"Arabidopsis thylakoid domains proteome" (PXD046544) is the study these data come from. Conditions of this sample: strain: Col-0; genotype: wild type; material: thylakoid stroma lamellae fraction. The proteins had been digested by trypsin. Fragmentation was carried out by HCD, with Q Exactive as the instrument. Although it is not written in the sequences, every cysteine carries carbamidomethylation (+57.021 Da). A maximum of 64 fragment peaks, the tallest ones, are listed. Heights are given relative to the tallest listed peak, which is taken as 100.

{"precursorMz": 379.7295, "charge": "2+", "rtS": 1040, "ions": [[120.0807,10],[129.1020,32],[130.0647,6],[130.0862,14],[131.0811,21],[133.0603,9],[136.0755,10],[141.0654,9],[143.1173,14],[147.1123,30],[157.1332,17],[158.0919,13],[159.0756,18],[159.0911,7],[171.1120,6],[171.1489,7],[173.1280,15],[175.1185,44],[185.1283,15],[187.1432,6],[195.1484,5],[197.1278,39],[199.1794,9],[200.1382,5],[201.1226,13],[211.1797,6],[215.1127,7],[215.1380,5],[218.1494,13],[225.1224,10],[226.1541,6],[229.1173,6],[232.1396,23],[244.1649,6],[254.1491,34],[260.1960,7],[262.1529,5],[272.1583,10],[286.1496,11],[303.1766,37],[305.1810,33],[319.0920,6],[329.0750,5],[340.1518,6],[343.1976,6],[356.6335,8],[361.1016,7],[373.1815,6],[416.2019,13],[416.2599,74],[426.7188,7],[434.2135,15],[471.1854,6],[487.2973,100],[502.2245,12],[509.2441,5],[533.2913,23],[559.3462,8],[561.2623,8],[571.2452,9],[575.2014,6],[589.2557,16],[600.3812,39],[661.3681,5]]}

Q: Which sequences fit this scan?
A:
  GTLALAGR - 0.99

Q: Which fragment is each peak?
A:
| m/z | ion |
|---|---|
| 487.2973 | y5 |
| 416.2599 | y4 |
| 175.1185 | y1 |
| 197.1278 | int TL-H2O |
| 600.3812 | y6 |
| 303.1766 | y3 |
| 254.1491 | b3-H2O |
| 232.1396 | y2 |
| 131.0811 | a2 |
| 159.0756 | b2 |
| 157.1332 | int LA-CO |
| 185.1283 | int LA |
| 158.0919 | y1-NH3 |
| 286.1496 | y3-NH3 |
| 272.1583 | b3 |
| 141.0654 | b2-H2O |
| 215.1127 | y2-NH3 |
| 244.1649 | a3 |
| 343.1976 | b4 |
| 187.1432 | int TL-CO |
| 215.1380 | int TL |

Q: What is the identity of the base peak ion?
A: It is y5 at m/z 487.2973: the last 5 residues (ALAGR), charge 1+.

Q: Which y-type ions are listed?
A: y1, y2, y3, y4, y5 and y6.

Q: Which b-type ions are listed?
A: b2, b3 and b4.

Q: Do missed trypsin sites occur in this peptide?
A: The peptide contains none.